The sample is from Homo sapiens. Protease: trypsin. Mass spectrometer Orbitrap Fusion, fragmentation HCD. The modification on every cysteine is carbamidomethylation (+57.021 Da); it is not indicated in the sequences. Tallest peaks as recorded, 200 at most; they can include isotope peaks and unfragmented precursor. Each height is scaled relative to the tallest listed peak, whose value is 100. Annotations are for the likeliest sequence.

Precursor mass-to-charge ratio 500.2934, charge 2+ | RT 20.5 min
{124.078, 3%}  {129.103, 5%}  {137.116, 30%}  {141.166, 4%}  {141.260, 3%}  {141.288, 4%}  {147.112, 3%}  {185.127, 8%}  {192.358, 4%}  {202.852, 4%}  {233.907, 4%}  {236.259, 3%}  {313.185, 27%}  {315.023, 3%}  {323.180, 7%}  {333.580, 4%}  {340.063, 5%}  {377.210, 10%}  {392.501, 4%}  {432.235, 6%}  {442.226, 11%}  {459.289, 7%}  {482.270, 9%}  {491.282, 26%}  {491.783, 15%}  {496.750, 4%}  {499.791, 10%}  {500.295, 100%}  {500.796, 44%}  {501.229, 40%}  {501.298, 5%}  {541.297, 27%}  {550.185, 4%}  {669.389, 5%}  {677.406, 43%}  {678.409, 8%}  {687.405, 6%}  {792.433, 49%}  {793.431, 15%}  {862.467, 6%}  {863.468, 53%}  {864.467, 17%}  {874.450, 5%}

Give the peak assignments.
y1	185.127
y2	313.185
y3	442.226
y4	541.297
y5	677.406
y6	792.433
y7	863.468
y7^2	432.235
b3	323.180
b4	459.289
b6	687.405
b6-18	669.389
p-18^2	491.282
p^2	500.295
p-18^2 iso1	491.783
p^2 iso1	500.796
p^2 iso2	501.298
y5 iso1	678.409
y6 iso1	793.431
y7 iso1	864.467

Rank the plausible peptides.
K[Label:13C(6)15N(2)]ADK[Label:13C(6)15N(2)]VEQR[Label:13C(6)15N(4)]
Confidence: very high

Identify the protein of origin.
T-complex protein 1 subunit eta (CCT7, Q99832), residues 145 to 152.